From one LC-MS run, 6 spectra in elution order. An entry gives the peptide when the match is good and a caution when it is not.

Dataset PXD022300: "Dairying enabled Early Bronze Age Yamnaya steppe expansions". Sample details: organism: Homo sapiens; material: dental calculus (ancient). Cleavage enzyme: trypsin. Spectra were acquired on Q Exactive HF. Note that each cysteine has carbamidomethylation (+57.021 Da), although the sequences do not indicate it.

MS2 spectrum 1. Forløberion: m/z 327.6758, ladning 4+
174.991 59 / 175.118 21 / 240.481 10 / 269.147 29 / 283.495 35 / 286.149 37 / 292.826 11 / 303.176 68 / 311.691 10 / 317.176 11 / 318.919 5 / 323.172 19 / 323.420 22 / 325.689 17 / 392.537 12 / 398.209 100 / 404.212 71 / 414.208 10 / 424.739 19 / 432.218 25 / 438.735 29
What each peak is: none made
First choice: no reliable match
Precursor neutral mass: 1306.674 Da

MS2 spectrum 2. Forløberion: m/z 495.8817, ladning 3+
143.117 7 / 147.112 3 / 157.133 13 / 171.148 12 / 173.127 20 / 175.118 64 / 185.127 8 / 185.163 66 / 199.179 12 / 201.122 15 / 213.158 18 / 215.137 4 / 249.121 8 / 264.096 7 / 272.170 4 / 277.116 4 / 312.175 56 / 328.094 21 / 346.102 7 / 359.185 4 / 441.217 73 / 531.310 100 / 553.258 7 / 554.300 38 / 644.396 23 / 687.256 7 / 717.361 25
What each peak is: none made
First choice: none found
Precursor neutral mass: 1484.623 Da

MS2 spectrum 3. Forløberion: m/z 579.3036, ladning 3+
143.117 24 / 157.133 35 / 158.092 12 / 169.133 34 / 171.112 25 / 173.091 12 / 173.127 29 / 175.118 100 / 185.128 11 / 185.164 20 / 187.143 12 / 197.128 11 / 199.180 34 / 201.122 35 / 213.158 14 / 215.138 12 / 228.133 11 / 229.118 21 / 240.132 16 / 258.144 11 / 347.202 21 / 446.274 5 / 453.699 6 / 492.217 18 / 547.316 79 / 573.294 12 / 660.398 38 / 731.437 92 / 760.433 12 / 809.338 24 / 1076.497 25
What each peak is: int VA-CO at 143.12, int AI-CO at 157.13, y1-NH3 at 158.09, int PV-CO at 169.13, int VA at 171.11, int AT at 173.09, int TV-CO at 173.13, y1 at 175.12, int AI at 185.13, int IT-CO at 187.14, int PV at 197.13, int TV at 201.12, int IT at 215.14, y3 at 347.20, y4 at 446.27, b8++ at 453.70, b4 at 492.22, y5 at 547.32, precursor-H2O+++ at 573.29, y6 at 660.40, y7 at 731.44, b7 at 809.34, b10 at 1076.50
First choice: GYRDSETPVAITVATR (high)
Modified residues: none
Error: -0.6 ppm
Bonds covered: 9 of 15
Precursor neutral mass: 1734.889 Da

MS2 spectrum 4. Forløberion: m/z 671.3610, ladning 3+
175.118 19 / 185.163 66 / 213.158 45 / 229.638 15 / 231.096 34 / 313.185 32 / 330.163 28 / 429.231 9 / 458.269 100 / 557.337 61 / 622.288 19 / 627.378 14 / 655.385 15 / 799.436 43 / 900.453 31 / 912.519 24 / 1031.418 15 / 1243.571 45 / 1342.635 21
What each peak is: y1 at 175.12, a2 at 185.16, b2 at 213.16, y4++ at 229.64, y4 at 458.27, y5 at 557.34, b11++ at 622.29, y16++ at 900.45, b11 at 1243.57, b12 at 1342.64
First choice: LVITRDDGEEDVIVPVSR (fairly high)
Modified residues: none
Error: +1.3 ppm
Bonds covered: 6 of 17
Precursor neutral mass: 2011.061 Da

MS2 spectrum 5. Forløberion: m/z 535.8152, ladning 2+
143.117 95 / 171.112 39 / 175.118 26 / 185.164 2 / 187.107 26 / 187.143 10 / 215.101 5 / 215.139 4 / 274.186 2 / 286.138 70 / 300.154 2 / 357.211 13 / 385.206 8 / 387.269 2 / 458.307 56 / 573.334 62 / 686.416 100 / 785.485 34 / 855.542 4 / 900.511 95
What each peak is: a2 at 143.12, b2 at 171.11, y1 at 175.12, int DV-CO at 187.11, int DV at 215.10, y2 at 274.19, b3 at 286.14, int LDA at 300.15, a4 at 357.21, b4 at 385.21, y3 at 387.27, y4 at 458.31, y5 at 573.33, y6 at 686.42, y7 at 785.49, y8 at 900.51
First choice: GIDVLDAIVR (high)
Modified residues: none
Error: +2.5 ppm
Bonds covered: 8 of 9
Precursor neutral mass: 1069.616 Da

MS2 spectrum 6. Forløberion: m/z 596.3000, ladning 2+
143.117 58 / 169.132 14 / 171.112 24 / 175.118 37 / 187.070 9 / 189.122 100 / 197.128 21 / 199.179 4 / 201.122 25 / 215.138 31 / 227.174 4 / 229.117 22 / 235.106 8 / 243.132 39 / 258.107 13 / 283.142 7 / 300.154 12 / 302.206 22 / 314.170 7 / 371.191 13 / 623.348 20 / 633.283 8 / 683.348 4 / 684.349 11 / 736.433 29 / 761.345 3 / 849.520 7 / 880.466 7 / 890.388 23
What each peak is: y2-H2O at 171.11, int GE at 187.07, y2 at 189.12, a2 at 215.14, b2 at 243.13, int EAG at 258.11, int GEL at 300.15, y3 at 302.21, b3 at 314.17, b4 at 371.19, b6 at 633.28, b8 at 761.35, b9 at 890.39
First choice: LEAGDFAGELGL (high)
Modified residues: none
Error: +3.0 ppm
Bonds covered: 7 of 11
Precursor neutral mass: 1190.585 Da